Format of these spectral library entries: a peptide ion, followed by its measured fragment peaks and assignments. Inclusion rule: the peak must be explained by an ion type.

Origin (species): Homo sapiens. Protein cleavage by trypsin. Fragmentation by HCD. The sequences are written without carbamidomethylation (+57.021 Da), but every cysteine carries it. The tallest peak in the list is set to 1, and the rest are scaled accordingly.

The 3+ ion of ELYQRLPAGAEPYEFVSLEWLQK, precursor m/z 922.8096
101.07   0.086 <Q immonium>
102.06   0.151 <a1>
120.08   0.241 <F immonium>
129.07   0.085 <int. AG>
129.10   0.108 <y1-H2O>
130.09   0.096 <y1-NH3>
136.08   0.366 <Y immonium>
147.11   0.163 <y1>
159.09   0.124 <W immonium>
169.10   0.065 <int. PA>
201.12   0.074 <int. SL>
215.14   0.231 <a2>
226.12   0.091 <int. PAG>
227.10   0.060 <int. EP>
233.13   0.471 <int. PY-CO>
242.15   0.070 <int. LQ>
243.13   0.139 <b2>
257.16   0.117 <y2-H2O>
258.14   0.231 <y2-NH3>
261.12   0.371 <int. PY>
275.17   0.190 <y2>
277.12   0.059 <int. EF>
293.11   0.109 <int. YE>
330.16   0.062 <int. SLE>
388.25   0.207 <y3>
390.16   0.441 <int. EPY>
426.20   0.138 <int. PAGAE>
516.24   0.089 <b4-H2O>
537.23   0.226 <int. PYEF>
574.33   0.366 <y4>
636.30   0.063 <int. PYEFV>
672.35   0.080 <b5-H2O>
690.35   0.219 <b5>
703.38   0.215 <y5>
775.44   0.079 <a6>
785.43   0.102 <b6-H2O>
803.44   0.242 <b6>
816.46   0.149 <y6>
903.49   0.635 <y7>
971.53   0.108 <b8>
1002.56   0.274 <y8>
1010.54   0.091 <b9-H2O>
1028.55   0.075 <b9>
1071.59   0.161 <a10>
1081.57   0.062 <b10-H2O>
1099.59   0.233 <b10>
1149.63   0.255 <y9>
1200.63   0.329 <a11>
1210.62   0.170 <b11-H2O>
1228.63   1.000 <b11>
1278.67   0.169 <y10>
1538.78   0.140 <y12>
Reliability: confident

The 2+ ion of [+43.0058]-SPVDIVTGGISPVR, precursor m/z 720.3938
197.13   0.109 <int. PV>
201.12   0.266 <int. VT>
210.09   0.101 <b2-H2O>
312.16   0.595 <int. PVD>
314.21   0.516 <int. IVT>
329.18   0.049 <int. TGGI>
371.24   0.166 <y3>
397.25   0.132 <int. ISPV>
425.24   0.248 <int. PVDI>
442.19   0.292 <b4>
458.27   0.295 <y4>
524.31   0.106 <int. PVDIV>
555.28   0.165 <b5>
571.35   0.059 <y5>
628.38   0.166 <y6>
654.35   0.090 <b6>
655.38   0.124 <y13++>
685.40   0.554 <y7>
786.45   1.000 <y8>
885.52   0.894 <y9>
998.61   0.230 <y10>
1113.63   0.553 <y11>
1212.68   0.085 <y12>
Reliability: confident

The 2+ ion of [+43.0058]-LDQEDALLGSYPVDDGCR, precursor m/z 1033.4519
244.09   0.085 <int. DQ>
272.12   0.028 <b2>
373.14   0.092 <int. DQE>
392.17   0.275 <y3>
400.18   0.104 <b3>
488.16   0.149 <int. DQED>
507.20   0.157 <y4>
529.22   0.191 <b4>
622.22   0.111 <y5>
626.24   0.027 <b5-H2O>
644.25   0.402 <b5>
697.28   0.048 <b6-H2O>
698.27   0.061 <b6-NH3>
715.29   0.737 <b6>
818.35   0.669 <y7>
828.37   0.216 <b7>
981.40   0.232 <y8>
1068.44   0.247 <y9>
1125.46   1.000 <y10>
1238.54   0.509 <y11>
1351.64   0.165 <y12>
1422.67   0.050 <y13>
1537.68   0.073 <y14>
Reliability: probable

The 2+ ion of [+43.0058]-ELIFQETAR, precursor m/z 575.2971
199.18   0.050 <int. LI-CO>
227.17   0.014 <int. LI>
246.16   0.020 <y2>
258.15   0.046 <a2>
276.13   0.032 <int. FQ>
286.14   0.469 <b2>
347.20   0.058 <y3>
376.19   0.016 <y6++>
399.22   0.064 <b3>
476.25   0.122 <y4>
586.29   0.018 <y5-H2O>
587.28   0.050 <y5-NH3>
604.31   0.282 <y5>
734.35   0.044 <y6-NH3>
751.37   1.000 <y6>
864.46   0.348 <y7>
977.54   0.161 <y8>
Reliability: confident